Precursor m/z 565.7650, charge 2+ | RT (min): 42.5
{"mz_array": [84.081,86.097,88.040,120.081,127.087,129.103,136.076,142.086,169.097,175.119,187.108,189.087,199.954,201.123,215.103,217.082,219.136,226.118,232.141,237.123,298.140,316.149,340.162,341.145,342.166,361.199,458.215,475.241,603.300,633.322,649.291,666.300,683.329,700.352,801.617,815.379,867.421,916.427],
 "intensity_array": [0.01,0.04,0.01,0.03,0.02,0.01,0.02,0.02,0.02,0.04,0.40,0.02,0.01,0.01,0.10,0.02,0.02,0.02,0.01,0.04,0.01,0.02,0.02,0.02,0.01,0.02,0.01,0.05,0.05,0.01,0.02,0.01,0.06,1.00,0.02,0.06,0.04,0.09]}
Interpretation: DVTDPQNWR
Certainty: confident, 99%
Mods: none
Molecular formula: C48H71N15O17
Monoisotopic mass: 1129.5152 Da
Precursor mass error: +0.2 ppm
Cleavages seen: 7 of 8
Matched peaks:
88.04,a1
175.12,y1
187.11,a2
189.09,int. TD-CO
201.12,int. VT
215.10,b2
217.08,int. TD
226.12,int. PQ
298.14,b3-H2O
316.15,b3
340.16,int. PQN
341.15,int. DPQ
342.17,y5-NH3++
361.20,y2
458.22,y3-NH3
475.24,y3
603.30,y4
683.33,y5-NH3
700.35,y5
815.38,y6
916.43,y7

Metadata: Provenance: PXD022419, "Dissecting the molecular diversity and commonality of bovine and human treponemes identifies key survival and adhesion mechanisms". The sample: organism: Treponema phagedenis; material: cell pellet. Proteins were proteolysed with trypsin. Which instrument? Q Exactive.